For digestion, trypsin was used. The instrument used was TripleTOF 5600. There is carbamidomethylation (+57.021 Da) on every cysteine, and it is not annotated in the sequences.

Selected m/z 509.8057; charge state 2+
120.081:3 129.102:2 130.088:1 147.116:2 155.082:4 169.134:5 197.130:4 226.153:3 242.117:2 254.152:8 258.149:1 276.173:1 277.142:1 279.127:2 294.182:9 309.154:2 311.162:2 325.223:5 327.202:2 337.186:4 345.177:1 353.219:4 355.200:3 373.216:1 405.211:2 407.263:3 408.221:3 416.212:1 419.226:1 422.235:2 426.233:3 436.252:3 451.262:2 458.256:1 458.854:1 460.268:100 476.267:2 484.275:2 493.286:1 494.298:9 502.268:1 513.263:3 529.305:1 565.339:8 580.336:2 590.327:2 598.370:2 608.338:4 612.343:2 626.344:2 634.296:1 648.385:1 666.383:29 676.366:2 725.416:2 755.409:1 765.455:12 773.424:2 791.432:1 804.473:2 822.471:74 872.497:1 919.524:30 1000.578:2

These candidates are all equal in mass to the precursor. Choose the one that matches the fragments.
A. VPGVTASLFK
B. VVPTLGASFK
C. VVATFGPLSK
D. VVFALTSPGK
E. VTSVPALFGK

VPGVTASLFK (A). Per candidate, the matched b and y ions number 15 for A, 5 for B, 3 for C, 3 for D and 4 for E.

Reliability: confident, 99%
Ions assigned: 120.081 immonium F | 129.102 y1-H2O | 130.088 y1-NH3 | 155.082 internal PG | 169.134 a2 | 197.130 b2 | 226.153 a3 | 254.152 b3 | 276.173 y2-H2O | 294.182 y2 | 325.223 a4 | 353.219 b4 | 355.200 internal PGVT | 407.263 y3 | 436.252 b5-H2O | 451.262 y9-H2O²⁺ | 460.268 y9²⁺ | 494.298 y4 | 565.339 y5 | 612.343 b7 | 666.383 y6 | 725.416 b8 | 765.455 y7 | 804.473 y8-H2O | 822.471 y8 | 872.497 b9 | 919.524 y9